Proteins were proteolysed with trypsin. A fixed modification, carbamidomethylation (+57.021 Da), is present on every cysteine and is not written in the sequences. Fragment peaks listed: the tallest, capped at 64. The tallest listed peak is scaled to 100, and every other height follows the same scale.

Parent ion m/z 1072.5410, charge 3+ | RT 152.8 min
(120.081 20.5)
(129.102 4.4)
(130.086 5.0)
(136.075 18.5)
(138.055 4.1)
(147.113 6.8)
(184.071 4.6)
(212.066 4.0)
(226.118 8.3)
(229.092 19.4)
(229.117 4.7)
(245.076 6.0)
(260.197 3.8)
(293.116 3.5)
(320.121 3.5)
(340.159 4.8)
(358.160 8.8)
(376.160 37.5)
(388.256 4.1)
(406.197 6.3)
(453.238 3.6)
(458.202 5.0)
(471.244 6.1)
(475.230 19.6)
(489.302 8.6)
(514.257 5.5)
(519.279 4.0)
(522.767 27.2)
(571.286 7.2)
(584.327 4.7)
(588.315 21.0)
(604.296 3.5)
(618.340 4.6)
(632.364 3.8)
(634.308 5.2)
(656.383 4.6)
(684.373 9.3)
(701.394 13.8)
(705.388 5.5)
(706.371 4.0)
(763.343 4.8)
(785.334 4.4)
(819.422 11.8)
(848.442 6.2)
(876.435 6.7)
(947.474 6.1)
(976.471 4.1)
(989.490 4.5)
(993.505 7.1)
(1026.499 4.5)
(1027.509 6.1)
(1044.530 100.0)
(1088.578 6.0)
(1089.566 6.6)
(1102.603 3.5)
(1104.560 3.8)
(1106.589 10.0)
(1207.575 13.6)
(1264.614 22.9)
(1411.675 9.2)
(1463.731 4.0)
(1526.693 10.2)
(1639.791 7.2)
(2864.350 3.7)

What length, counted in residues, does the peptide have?
Length: 28 residues.

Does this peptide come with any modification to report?
None to report.

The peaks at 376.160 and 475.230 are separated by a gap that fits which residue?
Subtraction gives 99.070, which matches the residue mass of valine (V) (99.068).

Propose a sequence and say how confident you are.
NNFVLIYELLDEILDFGYPQNSETGALK
ID confidence: secure, 99%
Close rivals: -

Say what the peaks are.
147.11 -> y1 | 260.20 -> y2 | 388.26 -> y4 | 489.30 -> y5 | 618.34 -> y6 | 705.39 -> y7 | 819.42 -> y8 | 947.47 -> y9 | 1044.53 -> y10 | 522.77 -> y10²⁺ | 1207.58 -> y11 | 604.30 -> y11²⁺ | 1264.61 -> y12 | 1411.68 -> y13 | 1526.69 -> y14 | 1639.79 -> y15 | 229.09 -> b2 | 376.16 -> b3 | 475.23 -> b4 | 588.32 -> b5 | 701.39 -> b6 | 993.51 -> b8 | 1106.59 -> b9 | 1463.73 -> b12 | 129.10 -> y1-H2O | 130.09 -> y1-NH3 | 1027.51 -> y10-NH3 | 514.26 -> y10-NH3²⁺ | 212.07 -> b2-NH3 | 458.20 -> b4-NH3 | 571.29 -> b5-NH3 | 684.37 -> b6-NH3 | 976.47 -> b8-NH3 | 1088.58 -> b9-H2O | 1089.57 -> b9-NH3 | 226.12 -> int PQ | 229.12 -> int LD | 245.08 -> int DE | 320.12 -> int DFG | 340.16 -> int PQN | 358.16 -> int LDE | 406.20 -> int IYE | 471.24 -> int ELLD | 519.28 -> int LIYE | 120.08 -> immonium F | 136.08 -> immonium Y

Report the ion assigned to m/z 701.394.
m/z 701.394 represents b6, namely the first 6 residues (NNFVLI), charge 1+.

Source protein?
AP-2 complex subunit mu (Ap2m1, P84091), residues 103 to 130.

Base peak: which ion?
Assignment for m/z 1044.530: y10, i.e. the last 10 residues (PQNSETGALK), charge 1+.

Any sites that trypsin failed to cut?
None present.